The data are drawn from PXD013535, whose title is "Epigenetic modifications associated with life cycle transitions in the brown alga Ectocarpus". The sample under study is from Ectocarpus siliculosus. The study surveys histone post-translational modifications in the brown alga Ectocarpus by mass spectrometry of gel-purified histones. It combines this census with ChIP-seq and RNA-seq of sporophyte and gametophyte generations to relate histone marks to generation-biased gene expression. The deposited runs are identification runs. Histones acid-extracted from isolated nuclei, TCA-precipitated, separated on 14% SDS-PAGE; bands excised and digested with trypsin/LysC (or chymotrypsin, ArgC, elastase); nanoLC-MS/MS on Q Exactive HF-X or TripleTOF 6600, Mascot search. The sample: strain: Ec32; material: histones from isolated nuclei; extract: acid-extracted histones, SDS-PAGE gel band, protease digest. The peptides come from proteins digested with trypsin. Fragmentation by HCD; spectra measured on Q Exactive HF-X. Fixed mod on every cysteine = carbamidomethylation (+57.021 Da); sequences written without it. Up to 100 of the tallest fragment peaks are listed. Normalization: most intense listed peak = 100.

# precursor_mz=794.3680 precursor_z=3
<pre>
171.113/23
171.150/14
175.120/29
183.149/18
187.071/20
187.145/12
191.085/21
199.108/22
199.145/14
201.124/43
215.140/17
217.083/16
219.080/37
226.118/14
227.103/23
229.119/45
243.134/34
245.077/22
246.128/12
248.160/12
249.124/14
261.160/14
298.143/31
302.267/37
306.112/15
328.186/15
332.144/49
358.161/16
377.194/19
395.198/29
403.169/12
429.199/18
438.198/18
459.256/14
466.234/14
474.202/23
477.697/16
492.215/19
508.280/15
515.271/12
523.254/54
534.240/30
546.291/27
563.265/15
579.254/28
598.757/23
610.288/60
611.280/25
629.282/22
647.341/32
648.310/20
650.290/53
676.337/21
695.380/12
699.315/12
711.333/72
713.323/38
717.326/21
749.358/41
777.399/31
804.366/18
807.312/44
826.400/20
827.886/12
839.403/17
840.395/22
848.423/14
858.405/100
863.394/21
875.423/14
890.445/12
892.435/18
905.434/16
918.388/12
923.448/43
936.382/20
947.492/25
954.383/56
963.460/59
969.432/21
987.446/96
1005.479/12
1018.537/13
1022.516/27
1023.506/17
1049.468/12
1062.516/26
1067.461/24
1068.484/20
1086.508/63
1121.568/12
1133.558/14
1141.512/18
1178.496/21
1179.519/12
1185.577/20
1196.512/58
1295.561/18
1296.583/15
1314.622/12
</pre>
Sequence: M[+15.9949]ASSVGEEFLEVVEFTSGAM[+15.9949]TK, probability 99%
PTMs: oxidation on M1 and oxidation on M20 | Monoisotopic mass: 2380.0814 Da | Mass error: +0.3 ppm | Cleavages seen: 16 of 21 | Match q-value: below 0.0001 | Protein's organism: Ectocarpus siliculosus | Neutral mass: 2380.082 Da
Marked peaks: 191.085 -> a2; 219.080 -> b2; 248.160 -> y2; 306.112 -> b3; 328.186 -> EVV internal; 395.198 -> y3; 459.256 -> y5-CH4SO; 466.234 -> y4; 474.202 -> b5-H2O; 492.215 -> b5; 523.254 -> y5; 546.291 -> y6-CH4SO; 610.288 -> y6; 711.333 -> y7; 807.312 -> b8; 840.395 -> y8-H2O; 858.405 -> y8; 923.448 -> y9-CH4SO; 936.382 -> b9-H2O; 954.383 -> b9; 969.432 -> y9-H2O; 987.446 -> y9; 1022.516 -> y10-CH4SO; 1049.468 -> b10-H2O; 1067.461 -> b10; 1068.484 -> y10-H2O; 1086.508 -> y10; 1178.496 -> b11-H2O; 1185.577 -> y11; 1196.512 -> b11; 1295.561 -> b12; 1314.622 -> y12